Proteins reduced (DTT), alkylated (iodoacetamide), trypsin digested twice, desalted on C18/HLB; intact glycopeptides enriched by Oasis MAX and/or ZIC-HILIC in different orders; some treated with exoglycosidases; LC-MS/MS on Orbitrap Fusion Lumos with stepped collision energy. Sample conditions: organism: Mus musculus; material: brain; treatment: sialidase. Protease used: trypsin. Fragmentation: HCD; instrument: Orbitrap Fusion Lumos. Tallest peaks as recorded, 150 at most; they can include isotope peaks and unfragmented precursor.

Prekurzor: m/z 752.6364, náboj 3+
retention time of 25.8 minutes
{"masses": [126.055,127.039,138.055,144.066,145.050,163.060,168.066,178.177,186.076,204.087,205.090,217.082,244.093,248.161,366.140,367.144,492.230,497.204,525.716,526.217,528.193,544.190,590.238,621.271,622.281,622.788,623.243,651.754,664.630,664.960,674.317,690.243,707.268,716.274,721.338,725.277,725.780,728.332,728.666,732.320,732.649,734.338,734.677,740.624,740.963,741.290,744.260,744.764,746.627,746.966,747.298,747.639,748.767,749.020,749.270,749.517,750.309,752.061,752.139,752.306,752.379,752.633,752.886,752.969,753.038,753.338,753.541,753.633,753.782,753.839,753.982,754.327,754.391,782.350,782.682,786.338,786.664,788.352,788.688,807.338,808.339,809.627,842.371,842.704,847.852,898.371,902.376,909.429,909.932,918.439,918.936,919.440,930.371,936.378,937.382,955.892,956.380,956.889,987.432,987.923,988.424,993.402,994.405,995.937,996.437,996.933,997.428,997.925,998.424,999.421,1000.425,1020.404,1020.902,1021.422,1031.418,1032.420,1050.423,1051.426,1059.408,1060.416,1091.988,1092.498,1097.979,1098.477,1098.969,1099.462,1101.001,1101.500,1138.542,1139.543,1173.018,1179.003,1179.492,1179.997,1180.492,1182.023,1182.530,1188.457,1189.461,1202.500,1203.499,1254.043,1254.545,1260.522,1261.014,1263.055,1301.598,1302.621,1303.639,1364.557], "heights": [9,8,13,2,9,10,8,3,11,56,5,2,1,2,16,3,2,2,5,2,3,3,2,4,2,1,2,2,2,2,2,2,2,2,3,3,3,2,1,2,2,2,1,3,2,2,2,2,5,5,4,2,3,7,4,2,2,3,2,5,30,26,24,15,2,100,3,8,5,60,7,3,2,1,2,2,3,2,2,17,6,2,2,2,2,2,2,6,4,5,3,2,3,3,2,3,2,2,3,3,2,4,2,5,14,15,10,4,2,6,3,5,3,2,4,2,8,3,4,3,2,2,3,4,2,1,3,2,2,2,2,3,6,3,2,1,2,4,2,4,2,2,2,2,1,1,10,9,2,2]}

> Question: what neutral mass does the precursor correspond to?
It comes to 2254.887 Da, via (m/z − 1.00728) × 3.

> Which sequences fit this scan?
ESEDTKEEEEGGEGEEEDTK
Posterior probability: 99%

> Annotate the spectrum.
217.082  b2
244.093  int(EGG)
248.161  y2
492.230  y4
497.204  y9++
525.716  y10++
526.217  y10++ M+1
544.190  b5-H2O
590.238  y11++
621.271  y5
623.243  b11-H2O++
651.754  b12-H2O++
716.274  b13-H2O++
725.277  b13++
725.780  b13++ M+1
746.627  parent-H2O+++
746.966  parent-H2O+++ M+1
747.298  parent-H2O+++ M+2
747.639  parent-H2O+++ M+3
750.309  y6
752.633  parent+++
752.969  parent+++ M+1
807.338  y7
808.339  y7 M+1
847.852  y15++
898.371  y16++
930.371  b8-H2O
936.378  y8
937.382  y8 M+1
955.892  y17++
993.402  y9
994.405  y9 M+1
1020.404  y18++
1020.902  y18++ M+1
1050.423  y10
1051.426  y10 M+1
1059.408  b9-H2O
1060.416  b9-H2O M+1
1188.457  b10-H2O
1189.461  b10-H2O M+1

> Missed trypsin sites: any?
1; cleavage was missed after K6.